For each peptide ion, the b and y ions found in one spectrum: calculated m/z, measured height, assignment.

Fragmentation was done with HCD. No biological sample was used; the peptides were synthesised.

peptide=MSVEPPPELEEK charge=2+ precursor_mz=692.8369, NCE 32
147.113	1	y1
219.080	17	b2
276.155	3	y2
318.148	11	b3
372.692	2	y6(2+)
405.198	1	y3
421.219	19	y7(2+)
447.191	9	b4
469.745	41	y8(2+)
518.282	4	y4
744.377	16	y6
841.430	35	y7
938.483	100	y8
1067.526	5	y9
1166.594	2	y10
1253.626	2	y11

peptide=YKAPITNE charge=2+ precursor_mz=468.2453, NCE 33
148.060	100	y1
262.103	75	y2
287.173	12	b5(2+)
292.166	73	b2
337.697	8	b6(2+)
363.151	31	y3
363.203	57	b3
460.255	29	b4
573.340	29	b5
644.325	24	y6
674.387	25	b6
772.420	25	y7
788.430	10	b7

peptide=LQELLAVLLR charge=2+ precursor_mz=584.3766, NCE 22
175.119	6	y1
242.150	89	b2
288.203	11	y2
371.193	32	b3
401.287	19	y3
484.277	25	b4
500.355	20	y4
527.835	16	y9(2+)
571.393	50	y5
597.361	17	b5
668.398	9	b6
684.477	40	y6
767.466	7	b7
797.561	27	y7
880.550	5	b8
926.603	100	y8
993.634	2	b9
1054.662	1	y9

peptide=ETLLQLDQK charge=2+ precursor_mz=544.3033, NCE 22
147.113	10	y1
231.098	16	b2
275.171	17	y2
316.174	2	y5(2+)
344.182	14	b3
372.716	14	y6(2+)
390.198	32	y3
429.258	23	y7(2+)
457.266	8	b4
479.782	4	y8(2+)
503.282	66	y4
585.324	4	b5
631.341	100	y5
698.408	3	b6
744.425	52	y6
813.435	4	b7
857.509	31	y7
941.494	2	b8
958.557	1	y8

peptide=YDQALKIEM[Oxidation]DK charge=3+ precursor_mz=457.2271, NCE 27
147.113	5	y1
262.140	2	y2
279.098	14	b2
326.155	2	y5(2+)
390.202	9	y6(2+)
407.156	4	b3
409.175	4	y3
446.744	10	y7(2+)
478.193	4	b4
482.263	20	y8(2+)
538.218	7	y4
546.292	31	y9(2+)
591.277	2	b5
603.805	100	y10(2+)
651.302	15	y5
779.397	7	y6
892.481	5	y7
963.518	4	y8

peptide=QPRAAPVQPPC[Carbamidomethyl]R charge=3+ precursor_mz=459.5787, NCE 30
175.119	9	y1
226.119	2	b2
262.651	3	b5(2+)
265.131	17	y4(2+)
311.177	17	b6(2+)
335.150	2	y2
432.202	21	y3
524.294	18	b5
529.255	100	y4
621.347	2	b6
657.314	11	y5
720.415	31	b7
848.474	7	b8

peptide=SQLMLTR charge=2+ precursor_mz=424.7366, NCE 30
175.119	10	y1
216.098	56	b2
276.167	7	y2
329.182	7	b3
389.251	22	y3
520.291	49	y4
633.375	100	y5

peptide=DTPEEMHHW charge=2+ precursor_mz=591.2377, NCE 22
205.097	2	y1
217.082	7	b2
342.156	2	y2
479.215	2	y3
483.200	100	y7(2+)
533.724	7	y8(2+)
610.255	2	y4
739.298	3	y5
868.341	3	y6
965.393	19	y7

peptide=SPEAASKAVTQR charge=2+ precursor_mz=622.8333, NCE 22
175.119	21	y1
303.178	16	y2
385.172	40	b4
404.225	33	y3
456.209	58	b5
466.270	95	y9(2+)
503.294	28	y4
530.791	77	y10(2+)
543.241	40	b6
574.331	98	y5
579.317	37	y11(2+)
671.336	53	b7
702.426	37	y6
742.373	33	b8
789.458	100	y7
841.441	44	b9
860.495	44	y8
931.532	19	y9
1060.575	30	y10
1070.548	19	b11

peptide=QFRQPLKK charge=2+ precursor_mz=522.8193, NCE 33
147.113	73	y1
275.208	39	y2
280.651	10	b4(2+)
329.177	14	b5(2+)
432.235	15	b3
449.767	10	b7(2+)
485.345	8	y4
560.294	42	b4
770.431	100	b6
898.526	74	b7